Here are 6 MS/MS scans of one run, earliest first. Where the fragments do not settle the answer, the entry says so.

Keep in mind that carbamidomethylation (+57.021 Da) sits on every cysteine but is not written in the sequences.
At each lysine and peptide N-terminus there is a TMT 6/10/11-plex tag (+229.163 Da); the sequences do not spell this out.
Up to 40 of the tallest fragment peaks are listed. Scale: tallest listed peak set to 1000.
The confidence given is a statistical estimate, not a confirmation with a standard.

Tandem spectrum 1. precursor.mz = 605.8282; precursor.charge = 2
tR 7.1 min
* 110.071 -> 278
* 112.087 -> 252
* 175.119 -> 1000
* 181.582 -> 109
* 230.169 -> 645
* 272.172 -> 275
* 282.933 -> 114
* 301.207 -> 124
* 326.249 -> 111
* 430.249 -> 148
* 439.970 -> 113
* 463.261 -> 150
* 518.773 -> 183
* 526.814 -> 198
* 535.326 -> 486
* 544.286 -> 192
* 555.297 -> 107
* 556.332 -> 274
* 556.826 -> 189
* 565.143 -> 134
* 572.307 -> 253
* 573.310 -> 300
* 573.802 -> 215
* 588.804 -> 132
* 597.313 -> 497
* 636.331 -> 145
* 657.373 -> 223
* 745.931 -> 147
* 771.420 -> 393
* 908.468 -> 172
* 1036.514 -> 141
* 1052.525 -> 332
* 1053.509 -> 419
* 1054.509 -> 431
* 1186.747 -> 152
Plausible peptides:
* AENLNHQR | 90%
Modified residues: only the fixed ones | Calculated monoisotopic mass: 1209.6417 Da | Explained intensity: 45% | Source protein: RNA binding motif protein 12B (RBM12B, Q5ZHZ9) | Residues: 480-487
Fragment ions: y1 = 175.119, b1 = 301.207, b2 = 430.249, b3 = 544.286, b4 = 657.373, b5 = 771.420, b6 = 908.468, b7 2+ = 518.773, precursor-NH3 2+ = 597.313, imm H = 110.071, imm R-NH3 = 112.087, intact tag = 230.169

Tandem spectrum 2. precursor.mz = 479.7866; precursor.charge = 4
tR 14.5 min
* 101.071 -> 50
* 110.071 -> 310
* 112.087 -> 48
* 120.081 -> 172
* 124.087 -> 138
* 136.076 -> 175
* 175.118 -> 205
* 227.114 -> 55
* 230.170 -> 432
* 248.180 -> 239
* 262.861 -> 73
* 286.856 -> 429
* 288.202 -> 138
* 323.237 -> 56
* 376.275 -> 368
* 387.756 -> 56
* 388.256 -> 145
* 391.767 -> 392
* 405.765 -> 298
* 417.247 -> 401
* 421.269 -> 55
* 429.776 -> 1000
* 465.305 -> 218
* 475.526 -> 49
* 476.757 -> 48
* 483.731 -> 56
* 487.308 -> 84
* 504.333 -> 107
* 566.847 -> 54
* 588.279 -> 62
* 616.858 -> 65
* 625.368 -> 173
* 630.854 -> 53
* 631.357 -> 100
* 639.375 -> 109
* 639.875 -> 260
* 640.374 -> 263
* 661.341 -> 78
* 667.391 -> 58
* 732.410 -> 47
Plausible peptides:
* RKDYIDYQK | 50%
* anything else | 50%
Fragment ions: y1 = 376.275, y2 = 504.333, y3 = 667.391, b3 2+ = 429.776, b3 3+ = 286.856, b6 2+ = 625.368, b6 3+ = 417.247, y2-NH3 = 487.308, b3-NH3 2+ = 421.269, b6-NH3 2+ = 616.858, precursor-NH3 4+ = 475.526, precursor 3+ = 639.375, imm Q = 101.071, imm R-NH3 = 112.087, imm Y = 136.076, intact tag = 230.170

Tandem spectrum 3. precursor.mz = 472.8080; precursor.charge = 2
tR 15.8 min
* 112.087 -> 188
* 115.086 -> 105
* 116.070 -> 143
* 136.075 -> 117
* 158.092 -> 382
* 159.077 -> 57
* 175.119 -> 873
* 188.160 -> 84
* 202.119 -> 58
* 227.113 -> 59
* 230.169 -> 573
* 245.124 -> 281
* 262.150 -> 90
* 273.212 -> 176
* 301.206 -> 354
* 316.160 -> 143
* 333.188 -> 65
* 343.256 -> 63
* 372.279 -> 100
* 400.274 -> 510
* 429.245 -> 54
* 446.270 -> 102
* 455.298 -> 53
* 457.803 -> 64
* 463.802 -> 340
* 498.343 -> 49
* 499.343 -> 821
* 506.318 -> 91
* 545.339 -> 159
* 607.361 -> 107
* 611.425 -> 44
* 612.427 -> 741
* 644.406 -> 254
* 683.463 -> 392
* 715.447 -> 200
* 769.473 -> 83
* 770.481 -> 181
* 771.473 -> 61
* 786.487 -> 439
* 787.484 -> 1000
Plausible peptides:
* AVVLASR | 95%
Modified residues: only the fixed ones | Calculated monoisotopic mass: 943.6018 Da | Explained intensity: 69%
Fragment ions: y1 = 175.119, y2 = 262.150, y3 = 333.188, y4 = 446.270, y5 = 545.339, y6 = 644.406, b1 = 301.206, b2 = 400.274, b3 = 499.343, b4 = 612.427, b5 = 683.463, y1-NH3 = 158.092, y2-NH3 = 245.124, y3-NH3 = 316.160, y4-NH3 = 429.245, a1 = 273.212, a2 = 372.279, precursor-H2O 2+ = 463.802, int AS = 159.077, imm R-NH3 = 112.087, intact tag = 230.169

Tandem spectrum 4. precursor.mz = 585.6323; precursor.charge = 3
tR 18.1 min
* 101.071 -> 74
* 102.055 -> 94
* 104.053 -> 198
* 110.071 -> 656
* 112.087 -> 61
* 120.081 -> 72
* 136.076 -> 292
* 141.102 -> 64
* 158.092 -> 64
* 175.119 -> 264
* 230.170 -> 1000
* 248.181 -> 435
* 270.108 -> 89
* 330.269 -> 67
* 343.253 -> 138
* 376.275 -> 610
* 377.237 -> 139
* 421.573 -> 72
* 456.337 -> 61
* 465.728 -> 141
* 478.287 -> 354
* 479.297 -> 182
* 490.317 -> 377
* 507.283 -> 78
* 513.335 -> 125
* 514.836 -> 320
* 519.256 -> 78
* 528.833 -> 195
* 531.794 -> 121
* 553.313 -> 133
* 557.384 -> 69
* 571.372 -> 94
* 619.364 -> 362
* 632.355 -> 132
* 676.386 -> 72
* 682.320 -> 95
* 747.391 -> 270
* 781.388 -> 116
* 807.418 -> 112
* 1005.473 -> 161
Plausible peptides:
* FTPGDNSGMENK | 98%
Modified residues: only the fixed ones | Calculated monoisotopic mass: 1753.8711 Da | Explained intensity: 49% | Source protein: Cordon-bleu WH2 repeat protein (COBL, A0A8V0X897) | Residues: 1074-1085
Fragment ions: y1 = 376.275, y2 = 490.317, y3 = 619.364, y5 = 807.418, b1 = 377.237, b2 = 478.287, b4 = 632.355, b5 = 747.391, b8 = 1005.473, int PGD = 270.108, imm E = 102.055, imm M = 104.053, imm F = 120.081, intact tag = 230.170

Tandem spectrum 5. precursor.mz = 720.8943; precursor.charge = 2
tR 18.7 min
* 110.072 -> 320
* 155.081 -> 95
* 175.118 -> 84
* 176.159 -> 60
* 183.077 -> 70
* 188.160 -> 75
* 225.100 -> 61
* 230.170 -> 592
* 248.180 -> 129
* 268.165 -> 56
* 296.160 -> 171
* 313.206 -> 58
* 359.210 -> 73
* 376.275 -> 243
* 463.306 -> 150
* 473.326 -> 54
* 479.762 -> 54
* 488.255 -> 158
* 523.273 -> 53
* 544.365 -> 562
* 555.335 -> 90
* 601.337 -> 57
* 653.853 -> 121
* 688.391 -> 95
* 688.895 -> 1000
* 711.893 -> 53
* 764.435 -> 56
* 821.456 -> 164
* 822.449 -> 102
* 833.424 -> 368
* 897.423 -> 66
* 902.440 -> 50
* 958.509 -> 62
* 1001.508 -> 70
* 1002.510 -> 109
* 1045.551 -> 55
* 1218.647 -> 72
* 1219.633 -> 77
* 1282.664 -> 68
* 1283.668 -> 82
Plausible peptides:
* M(ox)LEYDPAK | 30%
* anything else | 70%
Fragment ions: y1 = 376.275, y3 = 544.365, y5 = 822.449, b5 = 897.423, b3-CH4SO = 555.335, b5-CH4SO = 833.424, b7-CH4SO = 1001.508, precursor-CH4SO 2+ = 688.895, precursor-H2O 2+ = 711.893, intact tag = 230.170

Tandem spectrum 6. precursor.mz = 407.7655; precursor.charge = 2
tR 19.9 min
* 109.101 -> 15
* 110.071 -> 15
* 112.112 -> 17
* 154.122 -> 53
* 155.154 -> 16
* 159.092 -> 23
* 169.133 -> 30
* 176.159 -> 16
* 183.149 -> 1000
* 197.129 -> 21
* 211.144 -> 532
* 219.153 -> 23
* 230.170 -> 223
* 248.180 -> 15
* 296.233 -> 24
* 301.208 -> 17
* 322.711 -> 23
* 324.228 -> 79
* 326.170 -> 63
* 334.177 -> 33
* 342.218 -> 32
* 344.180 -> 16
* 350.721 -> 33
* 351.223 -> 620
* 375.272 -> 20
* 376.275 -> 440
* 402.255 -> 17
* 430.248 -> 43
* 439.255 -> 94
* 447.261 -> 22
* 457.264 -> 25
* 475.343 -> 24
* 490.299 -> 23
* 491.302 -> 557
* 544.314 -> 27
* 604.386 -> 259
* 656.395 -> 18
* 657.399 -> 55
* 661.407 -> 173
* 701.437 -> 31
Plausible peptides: no peptide assigned

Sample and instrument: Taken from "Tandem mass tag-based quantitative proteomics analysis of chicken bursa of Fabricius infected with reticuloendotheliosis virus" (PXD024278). Material from Gallus gallus was analysed. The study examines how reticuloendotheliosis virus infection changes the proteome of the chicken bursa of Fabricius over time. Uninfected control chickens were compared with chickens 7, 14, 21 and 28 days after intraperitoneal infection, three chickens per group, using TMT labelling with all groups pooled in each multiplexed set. Digestion was done with trypsin. Fragmentation was carried out by HCD, with Q Exactive Plus as the instrument.